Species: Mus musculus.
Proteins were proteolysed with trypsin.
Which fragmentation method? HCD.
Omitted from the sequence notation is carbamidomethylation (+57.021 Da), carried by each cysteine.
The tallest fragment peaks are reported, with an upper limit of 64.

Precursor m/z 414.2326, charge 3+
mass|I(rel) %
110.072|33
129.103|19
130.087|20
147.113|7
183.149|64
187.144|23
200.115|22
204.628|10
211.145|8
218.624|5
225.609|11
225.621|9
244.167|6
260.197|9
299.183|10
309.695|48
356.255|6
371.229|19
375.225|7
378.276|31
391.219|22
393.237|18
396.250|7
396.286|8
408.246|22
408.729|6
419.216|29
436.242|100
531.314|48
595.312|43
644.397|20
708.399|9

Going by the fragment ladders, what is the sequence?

The neutral mass of the precursor (m/z 414.2326, 3+) is 1239.676 Da.

y series, read from the C-terminus, starting from water plus a proton (19.018):
y1 147.113: +128.095 = K
y2 260.197: +113.084 = L/I
y 595.312: +335.115 = an unassigned stretch
y 708.399: +113.087 = L/I
Difference between MH+ and the last y ion: 532.28 = an unassigned stretch

Series: b; read from: N-terminus; start: a proton (1.007):
b 200.115: +199.108 = a gap (could be A + Q, in either order)
b 299.183: +99.068 = V
b 436.242: +137.059 = H

Joining the ladders at b 436.242 and y 708.399: 97.05 = P

What the steps support is <199.108>VHPL<335.115>LK; they leave the rest open. L is written for L/I.

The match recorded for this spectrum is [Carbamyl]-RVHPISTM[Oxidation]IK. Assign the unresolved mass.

The gap of 199.108 is [Carbamyl]-R, calculated 199.107.
The gap of 335.115 is STM[Oxidation], calculated 335.115.
The peptide's calculated mass is 1239.676 Da.

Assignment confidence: 85%
Annotated peaks: 110.072 is immonium H, 129.103 is y1-H2O, 130.087 is y1-NH3, 147.113 is y1, 183.149 is int. PI-CO, 200.115 is b1, 211.145 is int. PI, 218.624 is b3++, 260.197 is y2, 299.183 is b2, 408.246 is a3, 408.729 is b7-H2O++, 419.216 is b3-NH3, 436.242 is b3, 531.314 is y5-CH4SO, 595.312 is y5, 644.397 is y6-CH4SO, 708.399 is y6